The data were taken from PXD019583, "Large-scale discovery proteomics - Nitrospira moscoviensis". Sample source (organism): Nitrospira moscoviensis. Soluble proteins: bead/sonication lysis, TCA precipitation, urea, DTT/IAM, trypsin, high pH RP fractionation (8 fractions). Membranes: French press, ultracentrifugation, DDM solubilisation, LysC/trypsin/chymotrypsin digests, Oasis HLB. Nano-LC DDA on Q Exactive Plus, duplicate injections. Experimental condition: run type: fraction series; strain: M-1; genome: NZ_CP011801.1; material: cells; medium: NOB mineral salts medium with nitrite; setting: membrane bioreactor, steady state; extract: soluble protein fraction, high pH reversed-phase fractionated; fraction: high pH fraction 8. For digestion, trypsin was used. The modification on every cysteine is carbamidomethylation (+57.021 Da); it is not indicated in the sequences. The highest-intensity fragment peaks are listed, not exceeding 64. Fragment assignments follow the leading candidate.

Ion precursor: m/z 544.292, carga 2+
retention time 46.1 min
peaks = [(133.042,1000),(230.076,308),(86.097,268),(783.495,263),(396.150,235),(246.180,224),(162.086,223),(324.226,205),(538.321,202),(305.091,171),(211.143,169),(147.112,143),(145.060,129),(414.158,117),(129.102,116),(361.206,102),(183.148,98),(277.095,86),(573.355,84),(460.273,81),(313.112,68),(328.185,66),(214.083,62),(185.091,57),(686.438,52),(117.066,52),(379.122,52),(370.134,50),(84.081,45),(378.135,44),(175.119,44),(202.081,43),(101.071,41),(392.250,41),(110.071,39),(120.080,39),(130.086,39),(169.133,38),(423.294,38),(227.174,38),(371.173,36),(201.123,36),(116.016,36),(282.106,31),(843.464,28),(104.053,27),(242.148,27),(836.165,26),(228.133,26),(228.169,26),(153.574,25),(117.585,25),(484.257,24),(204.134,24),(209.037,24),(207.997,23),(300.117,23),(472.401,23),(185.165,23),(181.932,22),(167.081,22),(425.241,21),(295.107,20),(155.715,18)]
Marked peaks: K-NH3 immonium 84.081, L/I immonium 86.097, a2 117.066, y1-H2O 129.102, y1-NH3 130.086, C(cam) immonium 133.042, b2 145.060, y1 147.112, y2-H2O 228.169, y2 246.180, a3 277.095, b3 305.091, PLL internal 324.226, LVD internal 328.185, y3 361.206, CPL internal 371.173, y7(2+) 392.250, PLLV internal 423.294, y4 460.273, CPLL internal 484.257, PLLVD internal 538.321, y5 573.355, y6 686.438, y7 783.495
Call: SGCPLLVDVK [99%]
PTMs: only the fixed ones | Calculated mass: 1086.5743 Da | Backbone bonds with an ion: 8 of 9